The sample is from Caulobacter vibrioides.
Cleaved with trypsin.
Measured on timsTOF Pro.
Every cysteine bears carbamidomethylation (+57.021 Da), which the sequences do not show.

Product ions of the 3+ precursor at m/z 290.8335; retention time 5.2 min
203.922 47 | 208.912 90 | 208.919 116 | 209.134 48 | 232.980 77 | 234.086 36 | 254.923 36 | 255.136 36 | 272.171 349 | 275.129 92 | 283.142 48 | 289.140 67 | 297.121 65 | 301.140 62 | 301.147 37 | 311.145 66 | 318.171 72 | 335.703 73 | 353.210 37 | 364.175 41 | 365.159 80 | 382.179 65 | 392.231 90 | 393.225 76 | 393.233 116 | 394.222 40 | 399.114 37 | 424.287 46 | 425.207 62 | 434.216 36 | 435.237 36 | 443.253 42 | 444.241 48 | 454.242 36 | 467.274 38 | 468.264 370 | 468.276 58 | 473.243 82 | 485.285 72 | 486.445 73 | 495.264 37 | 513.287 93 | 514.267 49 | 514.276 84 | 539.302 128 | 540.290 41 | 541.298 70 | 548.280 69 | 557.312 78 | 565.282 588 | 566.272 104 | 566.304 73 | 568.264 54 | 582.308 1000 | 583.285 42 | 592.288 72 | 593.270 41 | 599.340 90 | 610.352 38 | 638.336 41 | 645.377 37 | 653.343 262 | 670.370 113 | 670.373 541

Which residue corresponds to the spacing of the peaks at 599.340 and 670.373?
The two peaks differ by 71.033; this matches alanine (A), residue mass 71.037.

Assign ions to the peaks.
272.171 = y2+ +PR; 599.340 = y5+ +NGR; 670.373 = y6+ +A; 392.231 = y7++ +L; 468.264 = y4-NH3+; 653.343 = y6-NH3+

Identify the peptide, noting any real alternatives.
{"SLANGRPR": "98%"}

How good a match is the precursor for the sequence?
That is an error of -5.1 ppm, since the calculated m/z is 290.8350.

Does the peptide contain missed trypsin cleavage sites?
There are none.

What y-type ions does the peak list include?
y2, y5, y6 and y7.

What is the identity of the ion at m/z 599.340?
The peak at m/z 599.340 is the ion y5+, which here means the last 5 residues (NGRPR), charge 1+.